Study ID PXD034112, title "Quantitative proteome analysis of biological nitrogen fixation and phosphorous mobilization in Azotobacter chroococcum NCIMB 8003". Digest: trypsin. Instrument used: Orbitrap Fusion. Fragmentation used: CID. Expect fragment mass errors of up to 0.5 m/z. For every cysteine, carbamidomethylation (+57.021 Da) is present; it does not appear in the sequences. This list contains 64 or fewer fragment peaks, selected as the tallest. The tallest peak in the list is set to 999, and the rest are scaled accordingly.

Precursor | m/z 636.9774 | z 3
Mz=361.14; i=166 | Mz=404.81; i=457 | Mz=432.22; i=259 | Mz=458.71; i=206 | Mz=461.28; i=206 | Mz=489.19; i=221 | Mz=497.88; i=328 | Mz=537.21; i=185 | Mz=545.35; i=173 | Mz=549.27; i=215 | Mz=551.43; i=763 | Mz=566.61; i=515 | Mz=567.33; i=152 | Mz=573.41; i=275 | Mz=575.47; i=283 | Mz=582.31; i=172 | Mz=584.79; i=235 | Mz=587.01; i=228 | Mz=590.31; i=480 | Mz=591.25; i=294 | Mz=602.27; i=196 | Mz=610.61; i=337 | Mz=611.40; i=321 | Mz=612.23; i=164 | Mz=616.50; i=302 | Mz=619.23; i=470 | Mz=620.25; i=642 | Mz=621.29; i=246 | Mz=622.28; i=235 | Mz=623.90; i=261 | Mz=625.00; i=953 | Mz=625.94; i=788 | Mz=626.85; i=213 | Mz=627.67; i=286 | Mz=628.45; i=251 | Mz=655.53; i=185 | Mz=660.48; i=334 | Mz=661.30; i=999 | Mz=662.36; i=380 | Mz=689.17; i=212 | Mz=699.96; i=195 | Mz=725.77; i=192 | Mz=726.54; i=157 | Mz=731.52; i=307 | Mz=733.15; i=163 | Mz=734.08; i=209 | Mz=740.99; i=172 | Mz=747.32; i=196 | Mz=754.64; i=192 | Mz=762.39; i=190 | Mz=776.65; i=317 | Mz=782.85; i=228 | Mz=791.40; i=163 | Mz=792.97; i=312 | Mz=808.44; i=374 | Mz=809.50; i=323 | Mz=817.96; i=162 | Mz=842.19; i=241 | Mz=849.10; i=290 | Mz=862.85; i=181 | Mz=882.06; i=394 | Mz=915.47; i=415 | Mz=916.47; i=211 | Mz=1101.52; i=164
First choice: FVHPDTFAWFAEEGQK
Est. probability: 90%
Modified residues: none; Precursor mass error: +13.7 ppm; Explained intensity: 34%; Bond coverage: 6 of 15; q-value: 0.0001; Measured neutral mass: 1907.910 Da; Order not fixed by the main ion series: F1-A8, E13-G14, Q15-K16
What each peak is:
y4: 461.28
y5 +E: 590.31
y6 +A: 661.30
y7 +F: 808.44
y7++: 404.81
y8++ +W: 497.88
b8: 915.47
b8++: 458.71
b9 +W: 1101.52
b9++: 551.43
b10++ +F: 625.00
b11++ +A: 660.48
b14++ +EEG: 817.96
y7-NH3: 791.40
y6 iso1: 662.36
b8 iso1: 916.47